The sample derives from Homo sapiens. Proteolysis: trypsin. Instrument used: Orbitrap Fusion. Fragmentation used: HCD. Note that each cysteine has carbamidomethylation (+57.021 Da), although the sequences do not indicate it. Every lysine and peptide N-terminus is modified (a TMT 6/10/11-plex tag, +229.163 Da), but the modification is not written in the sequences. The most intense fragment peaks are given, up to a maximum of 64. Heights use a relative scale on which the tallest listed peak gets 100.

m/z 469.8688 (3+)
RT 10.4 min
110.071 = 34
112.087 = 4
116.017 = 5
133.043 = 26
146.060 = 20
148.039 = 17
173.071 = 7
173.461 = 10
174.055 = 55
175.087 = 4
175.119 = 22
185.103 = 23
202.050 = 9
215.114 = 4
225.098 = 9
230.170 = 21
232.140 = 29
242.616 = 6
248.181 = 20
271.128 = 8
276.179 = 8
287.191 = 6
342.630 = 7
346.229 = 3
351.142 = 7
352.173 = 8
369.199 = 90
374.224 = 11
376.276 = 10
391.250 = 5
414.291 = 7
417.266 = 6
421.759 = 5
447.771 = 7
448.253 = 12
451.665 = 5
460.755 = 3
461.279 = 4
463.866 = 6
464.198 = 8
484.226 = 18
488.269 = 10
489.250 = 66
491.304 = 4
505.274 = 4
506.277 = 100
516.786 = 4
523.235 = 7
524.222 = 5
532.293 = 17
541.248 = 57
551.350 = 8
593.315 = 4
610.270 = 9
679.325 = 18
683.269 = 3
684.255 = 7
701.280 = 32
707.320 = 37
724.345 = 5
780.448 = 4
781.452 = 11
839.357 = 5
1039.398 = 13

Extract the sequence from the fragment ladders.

For the precursor at m/z 469.8688 in charge state 3+, the neutral mass is 1406.585 Da.

Reading the y ions from the C-terminus, with water plus a proton (19.018) as the start:
y1 175.119: +156.101 = R
y2 232.140: +57.021 = G
y3 369.199: +137.059 = H
y4 484.226: +115.027 = D
y5 541.248: +57.022 = G
y6 701.280: +160.032 = C(+57.02)
The whole peptide (MH+) lies 706.31 above the last y ion, matching a gap, left open

The b-ion series, read from the N-terminus, with a start of 1.007 (one proton):
b1 287.191: +286.184 = G with the terminal +229.16
b2 374.224: +87.033 = S
b3 489.250: +115.026 = D
b? 707.320: +218.070 = perhaps A + M(+15.99), or M + S (order unknown)
b? 1039.398: +332.078 = a gap, left open
Delta mass, final b ion to full peptide (MH+ minus water): 350.18 = a gap, left open

From these steps alone: GSD[218.070 Da]CGDHGR.

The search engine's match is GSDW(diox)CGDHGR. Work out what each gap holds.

W(diox) accounts for the 218.070 gap (calc. 218.069).
Whole peptide: calculated 1406.584 Da, measured 1406.585.

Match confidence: 90%
Peak identities: 110.071 (imm H); 112.087 (imm R-NH3); 133.043 (imm C(cam)); 175.119 (y1); 185.103 (y3++); 215.114 (y2-NH3); 230.170 (tag ion); 232.140 (y2); 242.616 (y4++); 271.128 (y5++); 287.191 (b1); 342.630 (y6-NH3++); 346.229 (a2); 351.142 (y6++); 352.173 (y3-NH3); 369.199 (y3); 374.224 (b2); 451.665 (y7-NH3++); 463.866 (precursor-H2O+++); 464.198 (precursor-H2O+++ 13C); 484.226 (y4); 489.250 (b3); 523.235 (y5-H2O); 524.222 (y5-NH3); 541.248 (y5); 679.325 (a4); 683.269 (y6-H2O); 684.255 (y6-NH3); 701.280 (y6); 707.320 (b4); 1039.398 (b7)